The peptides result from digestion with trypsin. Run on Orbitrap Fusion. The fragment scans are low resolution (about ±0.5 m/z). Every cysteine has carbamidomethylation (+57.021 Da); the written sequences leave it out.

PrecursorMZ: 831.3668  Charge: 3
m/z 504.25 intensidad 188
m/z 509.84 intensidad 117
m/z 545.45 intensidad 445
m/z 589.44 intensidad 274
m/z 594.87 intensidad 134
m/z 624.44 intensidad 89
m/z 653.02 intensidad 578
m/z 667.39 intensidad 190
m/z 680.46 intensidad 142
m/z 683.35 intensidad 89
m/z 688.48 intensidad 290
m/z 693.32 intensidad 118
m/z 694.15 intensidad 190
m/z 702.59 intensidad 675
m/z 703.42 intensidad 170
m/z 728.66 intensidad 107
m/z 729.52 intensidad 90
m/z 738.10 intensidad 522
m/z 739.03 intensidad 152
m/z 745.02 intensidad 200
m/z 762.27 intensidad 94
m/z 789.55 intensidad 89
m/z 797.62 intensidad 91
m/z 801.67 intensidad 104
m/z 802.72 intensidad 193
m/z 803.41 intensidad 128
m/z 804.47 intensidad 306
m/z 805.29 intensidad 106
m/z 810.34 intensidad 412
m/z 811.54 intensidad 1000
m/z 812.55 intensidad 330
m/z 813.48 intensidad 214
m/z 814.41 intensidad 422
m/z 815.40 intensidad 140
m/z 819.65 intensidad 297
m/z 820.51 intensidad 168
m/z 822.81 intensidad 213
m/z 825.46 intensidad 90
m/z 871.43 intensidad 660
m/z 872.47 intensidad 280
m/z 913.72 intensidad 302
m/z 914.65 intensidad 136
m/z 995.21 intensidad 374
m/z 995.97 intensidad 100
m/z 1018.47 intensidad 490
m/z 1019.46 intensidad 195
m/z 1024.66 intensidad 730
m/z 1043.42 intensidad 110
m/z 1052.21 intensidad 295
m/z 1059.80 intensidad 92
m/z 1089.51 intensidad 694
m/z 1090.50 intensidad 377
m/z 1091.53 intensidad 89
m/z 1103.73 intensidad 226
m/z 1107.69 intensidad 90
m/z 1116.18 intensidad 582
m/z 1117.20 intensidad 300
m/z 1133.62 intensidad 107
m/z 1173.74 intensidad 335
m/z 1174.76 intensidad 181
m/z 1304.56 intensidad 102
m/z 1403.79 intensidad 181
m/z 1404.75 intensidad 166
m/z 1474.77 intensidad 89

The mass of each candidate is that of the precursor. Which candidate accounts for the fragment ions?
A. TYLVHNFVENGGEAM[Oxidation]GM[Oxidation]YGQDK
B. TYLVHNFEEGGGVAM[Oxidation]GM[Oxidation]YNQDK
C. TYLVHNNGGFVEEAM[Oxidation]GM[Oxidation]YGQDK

Select B (TYLVHNFEEGGGVAM[Oxidation]GM[Oxidation]YNQDK). The counts of b and y ions that match are 6 for A, 26 for B and 8 for C.

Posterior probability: 0.99
Marked peaks:
m/z 811.54: b15++
m/z 1089.51: y9
m/z 702.59: b13++
m/z 871.43: y7
m/z 1116.18: b20++
m/z 653.02: b12++
m/z 738.10: b14++
m/z 1018.47: y8
m/z 545.45: y9++
m/z 814.41: y6
m/z 1090.50: y9 iso1
m/z 995.21: b18++
m/z 1173.74: b21++
m/z 913.72: b17++
m/z 1052.21: b19++
m/z 872.47: y7 iso1
m/z 745.02: y14++
m/z 1019.46: y8 iso1
m/z 667.39: y5
m/z 504.25: y4
m/z 1403.79: b13
m/z 1404.75: b13 iso1
m/z 680.46: y13++
m/z 815.40: y6 iso1
m/z 594.87: y10++
m/z 509.84: y8++
m/z 1133.62: b9
m/z 1304.56: b12
m/z 825.46: p-H2O+++
m/z 1474.77: b14
m/z 624.44: b11++